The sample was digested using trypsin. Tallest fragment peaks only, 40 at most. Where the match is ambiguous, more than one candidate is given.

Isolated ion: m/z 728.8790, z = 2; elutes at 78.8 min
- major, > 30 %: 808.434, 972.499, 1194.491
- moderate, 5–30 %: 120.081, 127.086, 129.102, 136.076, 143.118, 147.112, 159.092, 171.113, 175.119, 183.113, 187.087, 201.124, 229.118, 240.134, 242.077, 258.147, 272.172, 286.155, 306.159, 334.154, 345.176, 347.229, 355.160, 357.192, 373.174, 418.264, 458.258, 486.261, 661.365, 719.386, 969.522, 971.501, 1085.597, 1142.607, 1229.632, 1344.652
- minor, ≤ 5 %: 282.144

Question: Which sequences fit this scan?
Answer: IDSGIYFGWASLK
ID confidence: confident

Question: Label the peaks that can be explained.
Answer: 147.112 [y1], 347.229 [y3], 418.264 [y4], 661.365 [y6], 808.434 [y7], 971.501 [y8], 229.118 [b2], 373.174 [b4], 486.261 [b5], 129.102 [y1-H2O], 355.160 [b4-H2O], 201.124 [a2], 345.176 [a4], 458.258 [a5], 120.081 [Imm-F], 136.076 [Imm-Y], 159.092 [Imm-W]

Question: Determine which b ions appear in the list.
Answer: b2, b4 and b5.